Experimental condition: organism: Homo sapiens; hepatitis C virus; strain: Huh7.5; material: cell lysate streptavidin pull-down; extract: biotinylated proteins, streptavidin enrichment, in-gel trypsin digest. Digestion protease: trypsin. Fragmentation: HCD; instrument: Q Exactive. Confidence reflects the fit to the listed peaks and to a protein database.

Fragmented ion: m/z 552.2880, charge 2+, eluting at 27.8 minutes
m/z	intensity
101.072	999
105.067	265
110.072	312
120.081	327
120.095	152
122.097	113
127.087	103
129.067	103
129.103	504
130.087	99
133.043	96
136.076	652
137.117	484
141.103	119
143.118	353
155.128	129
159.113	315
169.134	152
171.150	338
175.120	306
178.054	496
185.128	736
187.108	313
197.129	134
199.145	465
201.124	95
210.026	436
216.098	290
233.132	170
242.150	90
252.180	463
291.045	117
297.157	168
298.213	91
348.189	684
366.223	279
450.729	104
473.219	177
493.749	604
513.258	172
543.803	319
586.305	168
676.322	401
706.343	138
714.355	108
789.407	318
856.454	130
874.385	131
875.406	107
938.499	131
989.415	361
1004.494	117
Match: VSQLYM[Oxidation]NPK[Label:13C(6)15N(2)]
P(correct): 99%
Mods: oxidation on M6 and a heavy SILAC label on K9
Calculated mass: 1102.5572 Da
Precursor mass error: +3.8 ppm
Explained intensity: 38%
Backbone bonds with an ion: 8 of 8
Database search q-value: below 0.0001
Source protein: Glycogen phosphorylase, liver form (PYGL, P06737)
Location: 788-796
Precursor neutral mass: 1102.561 Da
Peak assignments: 101.07 imm(Q); 136.08 imm(Y); 137.12 y1-H2O; 155.13 y1; 159.11 a2; 187.11 b2; 252.18 y2; 297.16 b3-H2O; 366.22 y3; 493.75 y8-H2O++; 513.26 y4; 676.32 y5; 789.41 y6; 1004.49 y8